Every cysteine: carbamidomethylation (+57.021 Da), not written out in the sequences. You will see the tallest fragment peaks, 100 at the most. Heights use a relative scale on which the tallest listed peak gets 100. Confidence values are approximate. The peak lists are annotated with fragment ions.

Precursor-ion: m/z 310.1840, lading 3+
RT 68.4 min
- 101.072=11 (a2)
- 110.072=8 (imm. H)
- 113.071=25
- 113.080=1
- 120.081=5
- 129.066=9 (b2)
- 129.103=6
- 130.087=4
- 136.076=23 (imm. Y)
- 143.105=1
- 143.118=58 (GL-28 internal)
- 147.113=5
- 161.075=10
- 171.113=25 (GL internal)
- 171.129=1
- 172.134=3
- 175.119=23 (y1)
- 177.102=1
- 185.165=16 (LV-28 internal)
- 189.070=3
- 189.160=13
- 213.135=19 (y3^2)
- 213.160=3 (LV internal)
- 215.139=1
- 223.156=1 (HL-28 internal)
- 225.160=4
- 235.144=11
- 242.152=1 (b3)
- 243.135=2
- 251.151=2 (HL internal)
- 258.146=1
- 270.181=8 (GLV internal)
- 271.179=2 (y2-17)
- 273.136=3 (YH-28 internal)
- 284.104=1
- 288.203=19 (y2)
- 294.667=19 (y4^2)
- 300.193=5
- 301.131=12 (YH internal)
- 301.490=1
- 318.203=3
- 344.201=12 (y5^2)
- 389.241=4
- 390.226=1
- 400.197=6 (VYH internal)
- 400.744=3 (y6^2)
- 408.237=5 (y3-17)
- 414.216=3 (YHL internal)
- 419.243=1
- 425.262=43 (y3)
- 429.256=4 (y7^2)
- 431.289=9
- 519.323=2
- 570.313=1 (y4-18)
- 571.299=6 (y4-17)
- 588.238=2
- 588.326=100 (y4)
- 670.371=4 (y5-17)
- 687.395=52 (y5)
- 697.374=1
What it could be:
#1 AGLVYHLR (prob. 99%)
PTMs: none; Calculated mass: 927.5290 Da; Share of listed intensity explained: 80%; Cleavages seen: 7 of 7; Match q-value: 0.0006; Taxon: Gallus gallus

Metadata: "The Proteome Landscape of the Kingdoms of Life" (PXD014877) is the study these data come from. Conditions of this sample: organism: Gallus gallus; fraction: high-pH fraction 7. The proteins had been digested by trypsin. Instrument used: Q Exactive. Fragmentation used: HCD.